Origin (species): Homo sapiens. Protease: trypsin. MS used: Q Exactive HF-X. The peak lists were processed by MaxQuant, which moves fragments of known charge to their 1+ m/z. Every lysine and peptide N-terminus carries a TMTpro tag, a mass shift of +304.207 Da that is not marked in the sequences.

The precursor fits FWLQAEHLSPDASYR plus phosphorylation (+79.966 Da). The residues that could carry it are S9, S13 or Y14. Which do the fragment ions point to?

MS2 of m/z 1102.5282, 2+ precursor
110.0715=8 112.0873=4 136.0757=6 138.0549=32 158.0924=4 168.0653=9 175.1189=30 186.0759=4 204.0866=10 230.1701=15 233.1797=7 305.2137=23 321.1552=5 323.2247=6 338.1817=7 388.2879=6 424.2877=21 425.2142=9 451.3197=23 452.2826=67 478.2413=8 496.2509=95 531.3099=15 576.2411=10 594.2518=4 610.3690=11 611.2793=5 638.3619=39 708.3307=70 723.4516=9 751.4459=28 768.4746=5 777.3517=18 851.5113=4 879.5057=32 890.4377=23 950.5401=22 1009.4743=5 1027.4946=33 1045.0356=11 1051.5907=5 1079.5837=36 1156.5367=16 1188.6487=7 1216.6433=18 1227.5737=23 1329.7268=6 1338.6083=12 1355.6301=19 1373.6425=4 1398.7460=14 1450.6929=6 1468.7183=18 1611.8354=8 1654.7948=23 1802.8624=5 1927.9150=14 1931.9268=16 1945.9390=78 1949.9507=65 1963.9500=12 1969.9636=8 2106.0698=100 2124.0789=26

The modified residue is S9: FWLQAEHLS(ph)PDASYR. The assignment to S9 agrees with y(3)+ at 425.2142, y(4)+ at 496.2509 and y(6)+ at 708.3307, while the assignment to S13 does not. There is a fit between y(3)+ at 425.2142, y(4)+ at 496.2509 and y(6)+ at 708.3307 and S9, and none between y(3)+ at 425.2142, y(4)+ at 496.2509 and y(6)+ at 708.3307 and Y14.

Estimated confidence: 99%
Marked peaks: 110.07 = imm. H | 112.09 = imm. R-NH3 | 136.08 = imm. Y | 158.09 = y(1)-NH3+ | 175.12 = y(1)+ | 305.21 = cleaved tag | 321.16 = y(2)-NH3+ | 338.18 = y(2)+ | 424.29 = a(1)+ | 425.21 = y(3)+ | 452.28 = b(1)+ | 478.24 = y(4)-H2O+ | 496.25 = y(4)+ | 594.25 = y(5)-NH3+ | 610.37 = a(2)+ | 611.28 = y(5)+ | 638.36 = b(2)+ | 708.33 = y(6)+ | 723.45 = a(3)+ | 751.45 = b(3)+ | 777.35 = y(7)-H3PO4+ | 851.51 = a(4)+ | 879.51 = b(4)+ | 950.54 = b(5)+ | 1027.49 = y(9)-H3PO4+ | 1051.59 = a(6)+ | 1079.58 = b(6)+ | 1156.54 = y(10)-H3PO4+ | 1188.65 = a(7)+ | 1216.64 = b(7)+ | 1227.57 = y(11)-H3PO4+ | 1329.73 = b(8)+ | 1355.63 = y(12)-H3PO4+ | 1398.75 = b(9)-H3PO4+ | 1468.72 = y(13)-H3PO4+ | 1654.79 = y(14)-H3PO4+